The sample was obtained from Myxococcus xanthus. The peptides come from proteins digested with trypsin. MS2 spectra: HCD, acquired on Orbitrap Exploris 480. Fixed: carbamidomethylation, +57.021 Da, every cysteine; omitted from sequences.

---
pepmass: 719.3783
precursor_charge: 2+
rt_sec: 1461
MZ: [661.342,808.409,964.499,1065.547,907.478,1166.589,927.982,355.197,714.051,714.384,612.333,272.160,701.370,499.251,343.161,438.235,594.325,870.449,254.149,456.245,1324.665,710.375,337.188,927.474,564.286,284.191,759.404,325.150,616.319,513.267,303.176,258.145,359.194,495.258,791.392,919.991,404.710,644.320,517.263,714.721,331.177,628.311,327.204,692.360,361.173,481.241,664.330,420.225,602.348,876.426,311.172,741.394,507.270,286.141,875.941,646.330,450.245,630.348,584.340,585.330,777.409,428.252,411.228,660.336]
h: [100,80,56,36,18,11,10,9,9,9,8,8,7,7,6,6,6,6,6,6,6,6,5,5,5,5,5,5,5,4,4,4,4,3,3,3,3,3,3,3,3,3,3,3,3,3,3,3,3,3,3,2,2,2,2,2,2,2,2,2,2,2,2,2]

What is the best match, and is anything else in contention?
IGTTTGVFPGGFAGR
Certainty: firm

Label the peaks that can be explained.
- y(3), 303.176
- y(4), 450.245
- y(5), 507.270
- y(6), 564.286
- y(7), 661.342
- y(7)++, 331.177
- y(8), 808.409
- y(8)++, 404.710
- y(9), 907.478
- y(10), 964.499
- y(11), 1065.547
- y(12), 1166.589
- y(14), 1324.665
- b(3), 272.160
- b(7), 630.348
- b(8), 777.409
- y(7)-NH3, 644.320
- y(8)-NH3, 791.392
- b(3)-H2O, 254.149
- b(4)-H2O, 355.197
- b(5)-H2O, 456.245
- b(6)-H2O, 513.267
- b(7)-H2O, 612.333
- b(8)-H2O, 759.404
- a(7), 602.348
- precursor-H2O++, 710.375
- internal-TGV, 258.145
- internal-TTGV, 359.194
- internal-GTTT, 361.173

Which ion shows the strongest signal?
Peak m/z 661.342 -> y(7): the last 7 residues (PGGFAGR), charge 1+.